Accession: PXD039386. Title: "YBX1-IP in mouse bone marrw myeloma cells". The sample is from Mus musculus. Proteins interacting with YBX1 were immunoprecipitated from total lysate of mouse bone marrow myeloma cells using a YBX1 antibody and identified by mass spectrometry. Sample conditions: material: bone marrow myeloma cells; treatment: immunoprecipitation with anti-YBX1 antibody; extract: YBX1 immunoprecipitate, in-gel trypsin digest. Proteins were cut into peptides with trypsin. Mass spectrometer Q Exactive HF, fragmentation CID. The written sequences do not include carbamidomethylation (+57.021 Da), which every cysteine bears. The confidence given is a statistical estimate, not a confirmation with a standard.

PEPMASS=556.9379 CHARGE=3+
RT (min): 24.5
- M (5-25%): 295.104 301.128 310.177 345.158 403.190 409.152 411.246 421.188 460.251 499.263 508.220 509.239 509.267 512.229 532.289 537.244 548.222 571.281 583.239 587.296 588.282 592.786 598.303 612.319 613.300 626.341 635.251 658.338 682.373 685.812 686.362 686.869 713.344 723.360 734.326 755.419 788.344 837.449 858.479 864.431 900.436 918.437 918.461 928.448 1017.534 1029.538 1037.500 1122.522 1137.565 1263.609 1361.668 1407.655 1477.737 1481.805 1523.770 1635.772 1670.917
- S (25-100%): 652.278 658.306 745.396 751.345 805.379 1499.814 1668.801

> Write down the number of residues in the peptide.
Number of residues: 13.

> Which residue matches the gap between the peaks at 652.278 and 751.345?
Observed difference: 99.067. Matching residue: valine (V). Residue mass: 99.068.

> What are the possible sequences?
- DKYMNVLFSCHVR (secure, 99%)

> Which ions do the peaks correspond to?
345.158 int. MNV, 403.190 y6 2+, 409.152 int. YMN, 411.246 y3, 508.220 int. YMNV, 509.267 y8 2+, 571.281 y4, 635.251 b5-NH3, 652.278 b5, 658.306 y5, 713.344 y11 2+, 734.326 b6-NH3, 751.345 b6, 788.344 y6-NH3, 805.379 y6, 864.431 b7, 918.461 y7, 1017.534 y8, 1407.655 y11-H2O, 1668.801 precursor

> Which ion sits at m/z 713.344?
At m/z 713.344 the ion is y11 2+, which denotes the last 11 residues (YMNVLFSCHVR), charge 2+.

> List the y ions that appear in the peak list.
y3, y4, y5, y6, y7, y8 and y11.

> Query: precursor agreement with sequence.
m/z calculated: 556.9377. Resulting error: +0.4 ppm.

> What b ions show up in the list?
b5, b6 and b7.